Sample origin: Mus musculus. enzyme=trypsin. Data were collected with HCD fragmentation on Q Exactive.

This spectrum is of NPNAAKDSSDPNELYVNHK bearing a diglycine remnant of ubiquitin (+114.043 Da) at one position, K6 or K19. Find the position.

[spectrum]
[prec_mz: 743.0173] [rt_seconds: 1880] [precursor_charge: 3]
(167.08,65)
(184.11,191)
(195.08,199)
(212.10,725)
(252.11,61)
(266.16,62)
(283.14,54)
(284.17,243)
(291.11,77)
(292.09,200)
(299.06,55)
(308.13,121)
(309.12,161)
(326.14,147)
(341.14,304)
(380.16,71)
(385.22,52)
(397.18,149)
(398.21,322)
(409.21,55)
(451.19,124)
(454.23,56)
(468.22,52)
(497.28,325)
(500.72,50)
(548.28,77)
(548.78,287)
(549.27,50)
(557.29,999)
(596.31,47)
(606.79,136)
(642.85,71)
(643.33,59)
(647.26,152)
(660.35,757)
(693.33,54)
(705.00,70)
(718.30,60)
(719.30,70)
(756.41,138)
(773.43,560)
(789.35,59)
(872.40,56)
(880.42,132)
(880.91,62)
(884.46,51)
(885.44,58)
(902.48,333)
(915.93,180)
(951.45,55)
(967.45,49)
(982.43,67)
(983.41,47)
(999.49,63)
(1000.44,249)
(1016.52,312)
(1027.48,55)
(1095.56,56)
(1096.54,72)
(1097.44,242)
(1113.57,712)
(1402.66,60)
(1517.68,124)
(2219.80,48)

Ion evidence (y(9)²⁺ at 557.29, y(5) at 660.35 and y(9) at 1113.57) fits K6, not K19. The site is K6, and the peptide is written NPNAAK(+114.04)DSSDPNELYVNHK.

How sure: 99%
Fragment assignments: 284.17: y(2), 398.21: y(3), 497.28: y(4), 660.35: y(5), 773.43: y(6), 902.48: y(7), 1016.52: y(8), 1113.57: y(9), 557.29: y(9)²⁺, 1402.66: y(12), 1517.68: y(13), 880.42: y(14)²⁺, 915.93: y(15)²⁺, 951.45: y(16)²⁺, 212.10: b(2), 326.14: b(3), 397.18: b(4), 468.22: b(5), 266.16: y(2)-H2O, 756.41: y(6)-NH3, 884.46: y(7)-H2O, 885.44: y(7)-NH3, 999.49: y(8)-NH3, 1095.56: y(9)-H2O, 1096.54: y(9)-NH3, 548.28: y(9)-H2O²⁺, 548.78: y(9)-NH3²⁺, 195.08: b(2)-NH3, 308.13: b(3)-H2O, 309.12: b(3)-NH3, 380.16: b(4)-NH3, 451.19: b(5)-NH3, 693.33: b(6)-NH3, 982.43: b(9)-NH3, 1097.44: b(10)-NH3, 719.30: b(13)-NH3²⁺, 184.11: a(2), 252.11: internal NH, 283.14: internal PNA, 341.14: internal PNE, 385.22: internal AAK(+114.04), 596.31: internal PNAAK(+114.04)